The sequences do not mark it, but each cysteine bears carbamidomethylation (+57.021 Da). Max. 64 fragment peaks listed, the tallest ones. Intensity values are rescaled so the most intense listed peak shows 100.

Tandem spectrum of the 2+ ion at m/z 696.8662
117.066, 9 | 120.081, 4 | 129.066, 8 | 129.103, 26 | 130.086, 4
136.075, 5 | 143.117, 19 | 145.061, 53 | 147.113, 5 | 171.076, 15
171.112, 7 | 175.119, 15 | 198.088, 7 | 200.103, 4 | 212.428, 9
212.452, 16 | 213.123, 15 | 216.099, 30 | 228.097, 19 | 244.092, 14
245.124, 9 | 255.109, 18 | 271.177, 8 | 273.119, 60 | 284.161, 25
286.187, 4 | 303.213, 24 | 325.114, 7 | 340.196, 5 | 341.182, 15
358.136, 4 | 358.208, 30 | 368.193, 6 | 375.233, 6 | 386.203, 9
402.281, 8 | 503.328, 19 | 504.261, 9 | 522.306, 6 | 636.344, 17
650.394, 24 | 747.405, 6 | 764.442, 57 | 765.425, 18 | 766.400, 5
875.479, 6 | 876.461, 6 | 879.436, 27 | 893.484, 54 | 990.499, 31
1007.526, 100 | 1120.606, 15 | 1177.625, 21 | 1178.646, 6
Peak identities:
mz,ion
117.066,a(2)
120.081,F immonium
129.066,GA internal
129.103,y(1)-H2O
130.086,y(1)-NH3
143.117,GI-CO internal
145.061,b(2)
147.113,y(1)
171.112,GI internal
198.088,b(3)-H2O
216.099,b(3)
244.092,NE internal
245.124,a(4)
255.109,b(4)-H2O
273.119,b(4)
286.187,y(2)-NH3
303.213,y(2)
358.136,NEN internal
358.208,a(5)
368.193,b(5)-H2O
386.203,b(5)
402.281,y(3)
503.328,y(4)
504.261,y(8)++
650.394,y(5)
747.405,y(6)-NH3
764.442,y(6)
875.479,y(7)-H2O
876.461,y(7)-NH3
893.484,y(7)
990.499,y(8)-NH3
1007.526,y(8)
1120.606,y(9)
1177.625,y(10)
Suggested sequence: SGAGINENFTVRK
P(correct): 0.50
Could also be: SGAGLNENFTVRK (0.50)
Measured neutral mass: 1391.718 Da

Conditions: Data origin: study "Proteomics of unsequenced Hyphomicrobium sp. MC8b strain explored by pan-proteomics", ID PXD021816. Sample origin: Hyphomicrobium sp. MC8b. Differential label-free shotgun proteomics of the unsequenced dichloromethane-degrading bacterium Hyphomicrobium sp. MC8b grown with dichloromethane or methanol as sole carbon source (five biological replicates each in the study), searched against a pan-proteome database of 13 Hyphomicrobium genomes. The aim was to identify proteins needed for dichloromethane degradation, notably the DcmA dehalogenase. The sample: strain: MC8b; material: cells; medium: mineral minimal medium; time: exponential phase; genome: PRJEB40967. Protease used: trypsin. Tandem mass spectra were obtained on Q Exactive HF.